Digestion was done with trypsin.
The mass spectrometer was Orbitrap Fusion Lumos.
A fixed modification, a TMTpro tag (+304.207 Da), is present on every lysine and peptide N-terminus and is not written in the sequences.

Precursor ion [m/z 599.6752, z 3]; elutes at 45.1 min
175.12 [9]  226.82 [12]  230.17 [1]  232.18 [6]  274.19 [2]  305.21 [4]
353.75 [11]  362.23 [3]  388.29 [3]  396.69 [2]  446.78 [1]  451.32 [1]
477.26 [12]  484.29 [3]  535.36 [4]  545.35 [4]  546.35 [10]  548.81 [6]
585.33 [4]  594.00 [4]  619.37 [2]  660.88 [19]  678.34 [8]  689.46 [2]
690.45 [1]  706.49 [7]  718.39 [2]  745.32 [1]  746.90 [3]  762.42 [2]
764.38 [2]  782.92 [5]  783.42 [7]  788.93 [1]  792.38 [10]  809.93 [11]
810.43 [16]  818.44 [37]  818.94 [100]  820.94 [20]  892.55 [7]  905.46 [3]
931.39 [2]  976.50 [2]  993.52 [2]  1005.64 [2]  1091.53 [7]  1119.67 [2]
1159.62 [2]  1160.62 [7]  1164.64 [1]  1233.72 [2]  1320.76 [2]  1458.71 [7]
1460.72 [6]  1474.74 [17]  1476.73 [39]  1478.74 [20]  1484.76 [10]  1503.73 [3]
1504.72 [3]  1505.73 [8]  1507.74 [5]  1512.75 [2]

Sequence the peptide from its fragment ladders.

Precursor m/z 599.6752 at 3+ works out to 1796.004 Da neutral mass.

y ions read from the C-terminal end; the starting point is water plus a proton (19.018):
y1 175.12: +156.10 = R
y2 274.19: +99.07 = V
y3 706.49: +432.30 = K(+304.21)
y? 892.55: +186.06 = a gap that may be W, or A + D, or E + G (this step gives no order)
y? 1005.64: +113.09 = L/I
y? 1119.67: +114.03 = N
y? 1233.72: +114.05 = N
y? 1320.76: +87.04 = S
MH+ exceeds the last y ion by 476.25, corresponding to a gap that may be D + G, after taking off the terminal +304.21 (this step gives no order)

b-ion ladder, read starting at the N-terminus, from a single proton (1.007):
b1 362.23: +361.22 = G with the terminal +304.21
b2 477.26: +115.03 = D
b4 678.34: +201.08 = a gap that may be N + S (this step gives no order)
b5 792.38: +114.04 = N
b6 905.46: +113.08 = L/I
b7 976.50: +71.04 = A
b8 1091.53: +115.03 = D
Delta mass, final b ion to full peptide (MH+ minus water): 687.47 = an unassigned stretch

Peptide: GDSNNLADKVR | calculated mass: 1796.004 Da. Telling L from I takes more than these masses.

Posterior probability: 99%
Ion assignments: y1 at 175.12, y2 at 274.19, whole tag at 305.21, y3²⁺ at 353.75, b1 at 362.23, y5²⁺ at 446.78, b2 at 477.26, prec-NH3³⁺ at 594.00, internal-ADK at 619.37, y9²⁺ at 660.88, b4 at 678.34, y3-NH3 at 689.46, y3 at 706.49, y10²⁺ at 718.39, b9²⁺ at 762.42, a5 at 764.38, b5 at 792.38, y5 at 892.55, b6 at 905.46, b7 at 976.50, y6 at 1005.64, b8 at 1091.53, y7 at 1119.67, y8 at 1233.72, y9 at 1320.76